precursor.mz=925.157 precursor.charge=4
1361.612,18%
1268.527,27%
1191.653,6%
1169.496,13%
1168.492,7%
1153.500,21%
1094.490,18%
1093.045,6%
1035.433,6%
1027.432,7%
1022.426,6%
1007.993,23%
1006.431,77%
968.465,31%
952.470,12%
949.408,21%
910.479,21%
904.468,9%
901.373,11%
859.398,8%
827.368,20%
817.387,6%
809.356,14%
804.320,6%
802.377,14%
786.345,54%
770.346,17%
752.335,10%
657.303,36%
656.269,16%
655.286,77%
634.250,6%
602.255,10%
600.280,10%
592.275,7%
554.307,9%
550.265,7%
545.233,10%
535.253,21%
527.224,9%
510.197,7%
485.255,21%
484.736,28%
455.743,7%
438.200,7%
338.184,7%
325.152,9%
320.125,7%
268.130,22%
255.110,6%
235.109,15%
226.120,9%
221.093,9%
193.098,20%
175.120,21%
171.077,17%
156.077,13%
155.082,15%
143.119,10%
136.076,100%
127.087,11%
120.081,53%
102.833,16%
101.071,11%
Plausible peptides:
1. GSQGSQGPAGPP[Oxidation]GPP[Oxidation]GP[Oxidation]PGP[Oxidation]P[Oxidation]GPSGGGYDFGYEGDFYR: doubtful
2. GSQGSQGPAGP[Oxidation]PGPP[Oxidation]GPP[Oxidation]GP[Oxidation]P[Oxidation]GPSGGGYDFGYEGDFYR: doubtful
3. GSQGSQGPAGP[Oxidation]PGPP[Oxidation]GP[Oxidation]P[Oxidation]GPP[Oxidation]GPSGGGYDFGYEGDFYR: doubtful
Same sequence; the site is what is uncertain.
Observed mass: 3696.599 Da
Peak identities, assuming the first: y(1) = 175.120; y(2) = 338.184; y(3) = 485.255; y(4) = 600.280; y(5) = 657.303; y(6) = 786.345; y(7) = 949.408; y(8) = 1006.431; y(9) = 1153.500; y(10) = 1268.527; y(19)^2+ = 1035.433; b(6) = 545.233; b(7) = 602.255; b(9) = 770.346; b(10) = 827.368; b(13) = 1094.490; b(16) = 1361.612; b(3)-18 = 255.110; b(6)-18 = 527.224; b(9)-18 = 752.335; b(10)-18 = 809.356; internal GP-28 = 127.087; internal GP = 155.082; internal P[Oxidation]G = 171.077; internal GY-28 = 193.098; internal GY = 221.093; internal GPA = 226.120; internal GPP[Oxidation] = 268.130; internal DFG = 320.125; internal GPP[Oxidation]G = 325.152; internal P[Oxidation]GPP[Oxidation]G = 438.200; internal PP[Oxidation]GPP[Oxidation]G = 535.253; imm Q = 101.071; imm F = 120.081; imm Y = 136.076

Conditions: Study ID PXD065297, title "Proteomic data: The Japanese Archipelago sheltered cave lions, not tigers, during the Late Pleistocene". The sample: organism: Panthera leo; material: bone; setting: modern museum specimen; extract: ammonium bicarbonate extraction, trypsin digestion. Digestion of the proteins employed trypsin. Instrument and fragmentation method: Orbitrap Exploris 480, HCD.